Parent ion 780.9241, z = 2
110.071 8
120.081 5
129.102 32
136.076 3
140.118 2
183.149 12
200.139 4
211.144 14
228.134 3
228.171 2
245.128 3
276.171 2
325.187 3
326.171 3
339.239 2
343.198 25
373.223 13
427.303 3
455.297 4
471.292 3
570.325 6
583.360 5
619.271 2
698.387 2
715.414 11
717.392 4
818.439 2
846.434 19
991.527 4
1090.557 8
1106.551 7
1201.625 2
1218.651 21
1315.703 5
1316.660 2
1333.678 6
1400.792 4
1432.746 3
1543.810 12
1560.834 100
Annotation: F immonium at 120.081 | b2-NH3+ at 211.144 | y2-H2O+ at 228.134 | b2+ at 228.171 | internal PF at 245.128 | internal FK at 276.171 | b3-NH3+ at 325.187 | y3-NH3+ at 326.171 | internal KPI at 339.239 | y3+ at 343.198 | internal PFK at 373.223 | a4+ at 427.303 | b4+ at 455.297 | y4+ at 471.292 | b5+ at 570.325 | internal PFKPI at 583.360 | y6-NH3+ at 698.387 | y6+ at 715.414 | b6+ at 717.392 | a7+ at 818.439 | b7+ at 846.434 | y8+ at 991.527 | b9+ at 1090.557 | y9+ at 1106.551 | b10-NH3+ at 1201.625 | b10+ at 1218.651 | b11+ at 1315.703 | y11-NH3+ at 1316.660 | y11+ at 1333.678 | y12+ at 1432.746 | precursor+ at 1560.834
Likeliest peptide: KVNIDFEPFKPIN 0.99
Modified residues: none
Molecular formula: C74H113N17O20
Theoretical neutral mass: 1559.8348 Da
Mass error: -0.7 ppm
Matched intensity: 79%
Source protein: Eukaryotic peptide chain release factor subunit 1 (ETF1, P62495)
Taxon: Homo sapiens
Precursor neutral mass: 1559.834 Da

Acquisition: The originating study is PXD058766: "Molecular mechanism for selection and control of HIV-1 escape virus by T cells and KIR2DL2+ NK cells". The study's record names Homo sapiens and Human immunodeficiency virus 1. Sample conditions: strain: CD4.221-C*12:02; material: B lymphoblastoid cells; treatment: HIV-1 NL4-3 PolV472A infection; genotype: virus Pol V472A mutant; time: 3 days post infection; extract: HLA class I peptides (W6/32 immunoprecipitation); fraction: even fraction pool. No digest: the peptides were measured without adding a protease. The mass spectrometer was Q Exactive HF.